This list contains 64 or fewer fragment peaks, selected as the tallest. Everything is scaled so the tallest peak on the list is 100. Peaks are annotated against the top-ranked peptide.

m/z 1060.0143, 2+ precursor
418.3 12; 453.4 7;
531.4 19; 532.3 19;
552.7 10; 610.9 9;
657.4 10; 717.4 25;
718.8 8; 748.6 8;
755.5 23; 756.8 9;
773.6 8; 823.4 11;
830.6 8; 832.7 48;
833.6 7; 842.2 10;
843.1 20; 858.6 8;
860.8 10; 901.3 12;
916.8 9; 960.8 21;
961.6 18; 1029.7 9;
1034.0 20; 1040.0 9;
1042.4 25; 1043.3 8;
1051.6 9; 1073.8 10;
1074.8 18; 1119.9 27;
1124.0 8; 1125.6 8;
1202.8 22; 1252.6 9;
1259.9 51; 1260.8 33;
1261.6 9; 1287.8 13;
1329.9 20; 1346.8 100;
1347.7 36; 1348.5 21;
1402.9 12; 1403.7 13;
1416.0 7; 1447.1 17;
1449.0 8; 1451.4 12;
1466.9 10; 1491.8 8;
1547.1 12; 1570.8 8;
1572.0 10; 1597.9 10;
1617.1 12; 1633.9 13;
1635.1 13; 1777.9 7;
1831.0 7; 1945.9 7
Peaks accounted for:
ion	m/z
y3 +QDR	418.3
y4 +L	531.4
y6 +SV	717.4
y7 +D	832.7
y8 +Q	960.8
y9 +L	1073.8
y10 +E	1202.8
y11 +G	1259.9
y12 +S	1346.8
y14 +TV	1547.1
y15 +S	1633.9
b9	773.6
b10 +S	860.8
b14	1287.8
b15 +D	1402.9
y17-H2O 2+	901.3
b8-NH3	657.4
b9-H2O	755.5
b12-NH3	1029.7
b17-H2O	1570.8
b17-NH3	1572.0
y7 iso1	833.6
y11 iso1	1260.8
y12 iso1	1347.7
y15 iso1	1635.1
Candidate peptides:
1) GGVSGQSTVSGELQDSVLQDR (confident, 99%)
Molecular formula: C85H143N27O36; Monoisotopic mass: 2118.0189 Da; Precursor mass error: -2.3 ppm; Explained intensity: 54%; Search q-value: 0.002; Species: Homo sapiens; Neutral mass: 2118.014 Da; Stretches of unproven order: G1-Q6, T8-V9, S16-V17, Q19-R21

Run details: Derived from Homo sapiens. Proteolysis was carried out with trypsin. The instrument was LTQ Orbitrap Velos, and the fragmentation method was CID. The fragment scans are low resolution (about ±0.5 m/z).